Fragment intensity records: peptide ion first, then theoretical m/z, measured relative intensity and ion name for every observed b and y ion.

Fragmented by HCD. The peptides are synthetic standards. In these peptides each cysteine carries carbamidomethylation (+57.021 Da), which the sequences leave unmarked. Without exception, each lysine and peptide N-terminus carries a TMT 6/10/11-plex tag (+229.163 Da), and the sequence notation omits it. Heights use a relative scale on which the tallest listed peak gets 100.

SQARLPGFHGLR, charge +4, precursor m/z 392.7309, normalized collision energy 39
175.119 | 80% <y1>
241.645 | 32% <y4²⁺>
288.203 | 11% <y2>
317.202 | 14% <b1>
336.703 | 82% <b4²⁺>
343.690 | 2% <y6²⁺>
345.224 | 100% <y3>
392.217 | 5% <y7²⁺>
393.245 | 18% <b5²⁺>
441.772 | 7% <b6²⁺>
445.261 | 20% <b2>
470.282 | 48% <b7²⁺>
482.283 | 27% <y4>
516.298 | 20% <b3>
543.817 | 7% <b8²⁺>
629.352 | 5% <y5>
672.399 | 2% <b4>
686.373 | 11% <y6>
783.426 | 9% <y7>
939.557 | 5% <b7>

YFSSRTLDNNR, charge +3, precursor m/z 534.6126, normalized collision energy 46
175.119 | 100% <y1>
289.162 | 11% <y2>
393.234 | 78% <b1>
403.205 | 99% <y3>
435.737 | 16% <b5²⁺>
486.261 | 9% <b6²⁺>
518.232 | 39% <y4>
540.302 | 49% <b2>
542.803 | 3% <b7²⁺>
600.317 | 33% <b8²⁺>
605.302 | 6% <y10²⁺>
627.334 | 34% <b3>
631.316 | 29% <y5>
657.338 | 11% <b9²⁺>
714.366 | 22% <b4>
732.363 | 33% <y6>
971.515 | 5% <b6>

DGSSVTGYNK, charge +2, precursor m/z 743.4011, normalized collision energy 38
345.197 | 100% <b1>
376.276 | 36% <y1>
402.219 | 6% <b2>
489.251 | 7% <b3>
490.319 | 13% <y2>
499.279 | 2% <y7²⁺>
576.283 | 17% <b4>
653.382 | 4% <y3>
675.351 | 13% <b5>
710.403 | 17% <y4>
776.399 | 9% <b6>
811.451 | 18% <y5>
833.420 | 7% <b7>
910.520 | 3% <y6>
996.484 | 7% <b8>
997.552 | 3% <y7>
1110.526 | 5% <b9>
1141.605 | 38% <y9>

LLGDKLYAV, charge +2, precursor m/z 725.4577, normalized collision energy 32
189.123 | 2% <y2>
343.254 | 44% <b1>
456.338 | 25% <b2>
493.326 | 25% <b5²⁺>
513.360 | 3% <b3>
549.868 | 53% <b6²⁺>
628.387 | 54% <b4>
631.400 | 100% <b7²⁺>
666.918 | 75% <b8²⁺>
822.529 | 37% <y5>
937.556 | 3% <y6>
994.577 | 19% <y7>
1107.661 | 29% <y8>

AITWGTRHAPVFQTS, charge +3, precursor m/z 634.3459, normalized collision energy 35
106.050 | 6% <y1>
207.098 | 19% <y2>
301.207 | 8% <b1>
335.156 | 2% <y3>
414.291 | 7% <b2>
508.298 | 12% <b7²⁺>
515.339 | 6% <b3>
576.827 | 25% <b8²⁺>
612.346 | 100% <b9²⁺>
660.872 | 29% <b10²⁺>
678.346 | 1% <y6>
701.418 | 3% <b4>
710.407 | 89% <b11²⁺>
758.440 | 1% <b5>
783.941 | 47% <b12²⁺>
847.970 | 14% <b13²⁺>
859.488 | 1% <b6>
1015.589 | 2% <b7>
1223.685 | 1% <b9>

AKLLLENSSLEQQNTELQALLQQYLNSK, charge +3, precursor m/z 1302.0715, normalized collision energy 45
301.207 | 18% <b1>
376.276 | 77% <y1>
386.278 | 41% <b3²⁺>
442.820 | 58% <b4²⁺>
463.308 | 68% <y2>
499.362 | 42% <b5²⁺>
563.884 | 71% <b6²⁺>
577.351 | 74% <y3>
620.905 | 66% <b7²⁺>
658.465 | 100% <b2>
664.421 | 73% <b8²⁺>
690.435 | 53% <y4>
707.937 | 39% <b9²⁺>
764.479 | 23% <b10²⁺>
771.549 | 92% <b3>
829.000 | 51% <b11²⁺>
853.498 | 56% <y5>
884.633 | 77% <b4>
893.030 | 20% <b12²⁺>
981.557 | 36% <y6>
997.717 | 54% <b5>
1109.615 | 21% <y7>
1126.760 | 43% <b6>
1240.803 | 32% <b7>
1327.835 | 22% <b8>

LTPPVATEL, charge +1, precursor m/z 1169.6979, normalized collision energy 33
343.254 | 32% <b1>
444.302 | 78% <b2>
541.355 | 3% <b3>
629.350 | 7% <y6>
726.403 | 100% <y7>
737.476 | 20% <b5>
808.513 | 15% <b6>
827.451 | 6% <y8>
909.561 | 6% <b7>
1038.603 | 8% <b8>

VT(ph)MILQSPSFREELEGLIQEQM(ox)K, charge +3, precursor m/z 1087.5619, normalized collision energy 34
329.239 | 100% <b1>
376.276 | 59% <y1>
510.253 | 43% <b2>
523.311 | 16% <y2>
641.293 | 19% <b3>
651.370 | 24% <y3>
754.377 | 44% <b4>
780.412 | 17% <y4>
785.407 | 6% <b11²⁺>
867.461 | 23% <b5>
908.471 | 17% <y5>
914.449 | 5% <b13²⁺>
995.520 | 24% <b6>
1021.555 | 17% <y6>
1035.513 | 10% <b15²⁺>
1082.552 | 43% <b7>
1090.067 | 12% <y16²⁺>
1120.565 | 11% <b17²⁺>
1133.583 | 11% <y17²⁺>
1191.661 | 20% <y8>
1197.612 | 9% <y18²⁺>
1254.154 | 13% <y19²⁺>
1320.703 | 10% <y9>
1376.217 | 9% <y21²⁺>

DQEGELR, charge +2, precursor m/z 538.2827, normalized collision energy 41
175.119 | 100% <y1>
288.203 | 78% <y2>
345.197 | 33% <b1>
473.256 | 16% <b2>
474.267 | 23% <y4>
602.298 | 23% <b3>
603.310 | 6% <y5>
659.320 | 39% <b4>
731.368 | 31% <y6>
788.362 | 61% <b5>

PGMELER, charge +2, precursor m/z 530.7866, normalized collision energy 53
175.119 | 100% <y1>
304.162 | 8% <y2>
327.223 | 1% <b1>
384.244 | 42% <b2>
417.246 | 12% <y3>
515.285 | 31% <b3>
546.288 | 2% <y4>
644.328 | 20% <b4>
677.329 | 1% <y5>
734.350 | 2% <y6>